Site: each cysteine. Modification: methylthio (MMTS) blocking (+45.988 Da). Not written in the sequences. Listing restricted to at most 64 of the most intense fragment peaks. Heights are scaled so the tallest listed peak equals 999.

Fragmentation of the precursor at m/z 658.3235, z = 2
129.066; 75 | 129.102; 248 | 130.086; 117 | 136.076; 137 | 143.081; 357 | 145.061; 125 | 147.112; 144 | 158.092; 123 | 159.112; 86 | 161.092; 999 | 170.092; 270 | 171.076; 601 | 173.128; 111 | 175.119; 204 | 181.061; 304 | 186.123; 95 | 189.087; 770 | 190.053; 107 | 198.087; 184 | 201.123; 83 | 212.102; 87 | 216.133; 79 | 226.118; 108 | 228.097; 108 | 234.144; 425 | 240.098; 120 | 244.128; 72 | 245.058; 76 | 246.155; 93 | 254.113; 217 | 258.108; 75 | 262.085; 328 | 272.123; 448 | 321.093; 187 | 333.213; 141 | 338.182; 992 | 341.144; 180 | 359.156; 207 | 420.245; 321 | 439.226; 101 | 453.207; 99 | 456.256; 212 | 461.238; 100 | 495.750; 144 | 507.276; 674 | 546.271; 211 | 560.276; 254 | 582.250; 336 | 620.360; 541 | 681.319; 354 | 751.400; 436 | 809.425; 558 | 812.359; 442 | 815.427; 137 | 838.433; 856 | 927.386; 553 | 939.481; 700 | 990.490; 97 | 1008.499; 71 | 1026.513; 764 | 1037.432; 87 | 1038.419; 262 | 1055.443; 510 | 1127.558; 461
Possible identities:
#1 TSTSTSMLSSVSK - confident
Modified residues: none; Chemical formula: C52H94N14O23S; Monoisotopic mass: 1314.6337 Da; Precursor mass error: -0.9 ppm; Matched intensity: 51%; Bonds covered: 11 of 12; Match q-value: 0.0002; From protein: Lipoyl-binding domain-containing protein (AXG93_1335s1120, A0A176W7L6)
Assignments:
- y1-18, 129.102
- y1-17, 130.086
- y1, 147.112
- a2, 161.092
- b2-18, 171.076
- internal LS-28, 173.128
- b2, 189.087
- internal LS, 201.123
- y2-18, 216.133
- y2, 234.144
- b3-18, 272.123
- y3, 333.213
- b4-18, 359.156
- y4, 420.245
- y9-18(2+), 461.238
- y5, 507.276
- y6, 620.360
- y7, 751.400
- y8, 838.433
- y9, 939.481
- y10-18, 1008.499
- y10, 1026.513
- y11, 1127.558

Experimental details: The sample was obtained from Marchantia polymorpha. The digesting enzyme was trypsin. The instrument was Orbitrap Exploris 480, and the fragmentation method was HCD.